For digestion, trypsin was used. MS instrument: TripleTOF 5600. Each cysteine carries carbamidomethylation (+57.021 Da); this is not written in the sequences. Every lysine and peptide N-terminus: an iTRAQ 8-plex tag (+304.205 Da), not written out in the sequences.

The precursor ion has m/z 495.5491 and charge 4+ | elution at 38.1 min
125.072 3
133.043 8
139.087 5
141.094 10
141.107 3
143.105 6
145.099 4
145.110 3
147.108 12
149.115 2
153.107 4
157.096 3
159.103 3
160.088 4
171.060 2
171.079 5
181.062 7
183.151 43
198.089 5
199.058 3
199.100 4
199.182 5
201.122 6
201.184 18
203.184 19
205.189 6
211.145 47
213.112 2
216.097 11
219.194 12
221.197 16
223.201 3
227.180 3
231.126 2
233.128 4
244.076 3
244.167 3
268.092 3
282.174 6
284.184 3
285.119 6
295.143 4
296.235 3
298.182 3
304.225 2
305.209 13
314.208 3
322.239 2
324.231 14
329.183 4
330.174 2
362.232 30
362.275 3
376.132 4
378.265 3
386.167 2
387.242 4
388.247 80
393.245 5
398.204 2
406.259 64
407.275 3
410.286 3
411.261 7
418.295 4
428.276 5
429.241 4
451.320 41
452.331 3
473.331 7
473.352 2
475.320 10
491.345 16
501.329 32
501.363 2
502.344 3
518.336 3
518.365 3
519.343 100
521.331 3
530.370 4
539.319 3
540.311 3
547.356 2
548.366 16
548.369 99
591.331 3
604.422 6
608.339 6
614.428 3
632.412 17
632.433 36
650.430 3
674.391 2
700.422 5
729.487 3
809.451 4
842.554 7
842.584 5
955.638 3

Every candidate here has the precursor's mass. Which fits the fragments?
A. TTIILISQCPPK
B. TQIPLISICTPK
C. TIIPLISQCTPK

The answer is TIIPLISQCTPK, option C. The matched b and y ions number 3 for A, 4 for B and 10 for C.

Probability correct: 0.99
Fragment ions:
- 133.043: immonium C(cam)
- 183.151: int. IP-CO
- 198.089: int. SQ-H2O
- 201.122: int. IS
- 211.145: int. IP
- 216.097: int. SQ
- 314.208: int. LIS
- 324.231: int. IIP
- 329.183: int. ISQ
- 376.132: int. SQC
- 378.265: a_1+
- 406.259: b_1+
- 411.261: int. PLIS
- 451.320: y_1+
- 491.345: a_2+
- 501.329: b_2-H2O+
- 519.343: b_2+
- 539.319: int. PLISQ
- 548.369: y_2+
- 604.422: a_3+
- 614.428: b_3-H2O+
- 632.433: b_3+
- 674.391: y_9++
- 729.487: b_4+
- 809.451: y_4+
- 842.554: b_5+
- 955.638: b_6+